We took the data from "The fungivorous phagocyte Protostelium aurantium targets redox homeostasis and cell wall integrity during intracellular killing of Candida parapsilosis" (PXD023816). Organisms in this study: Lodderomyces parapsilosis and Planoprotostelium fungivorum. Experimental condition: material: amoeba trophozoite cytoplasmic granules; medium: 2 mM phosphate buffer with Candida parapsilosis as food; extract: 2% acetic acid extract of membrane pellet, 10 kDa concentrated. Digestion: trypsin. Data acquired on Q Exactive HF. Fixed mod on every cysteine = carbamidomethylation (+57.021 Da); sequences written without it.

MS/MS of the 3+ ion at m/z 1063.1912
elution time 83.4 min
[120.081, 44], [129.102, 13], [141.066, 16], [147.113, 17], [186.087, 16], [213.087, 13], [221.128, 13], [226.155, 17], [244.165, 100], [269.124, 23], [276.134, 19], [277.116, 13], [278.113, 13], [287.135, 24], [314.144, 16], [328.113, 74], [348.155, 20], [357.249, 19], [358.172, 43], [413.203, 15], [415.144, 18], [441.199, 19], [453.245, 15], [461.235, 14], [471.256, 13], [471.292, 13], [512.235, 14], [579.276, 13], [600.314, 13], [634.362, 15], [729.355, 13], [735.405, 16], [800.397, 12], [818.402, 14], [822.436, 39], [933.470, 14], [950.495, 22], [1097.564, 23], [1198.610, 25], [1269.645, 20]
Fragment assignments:
244.17  y2
328.11  internal PDD
120.08  immonium F
358.17  b4
822.44  y7
1198.61  y10
287.14  b3
1097.56  y9
269.12  b3-H2O
950.50  y8
348.16  internal FEA
1269.65  y11
276.13  internal QF
357.25  y3
441.20  internal PDDL
415.14  internal SPDD
226.16  y2-H2O
147.11  y1
735.41  y6
141.07  b2-H2O
314.14  internal GQQ
186.09  internal GQ
453.25  b5-H2O
634.36  y5
818.40  b8
933.47  y8-NH3
512.24  internal PDDLA
278.11  internal YN
471.26  b5
129.10  y1-H2O
213.09  internal PD
600.31  b6-H2O
729.36  b7-H2O
277.12  internal FE
471.29  y4
800.40  b8-H2O
Shortlist:
- GTQALFEALGQQFSPDDLATFQSTYNLPK - 99%
Mods: none | Calculated mass: 3186.5510 Da | Error: +0.3 ppm | Explained intensity: 94% | Backbone bonds with an ion: 15 of 28 | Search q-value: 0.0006 | Species: Planoprotostelium fungivorum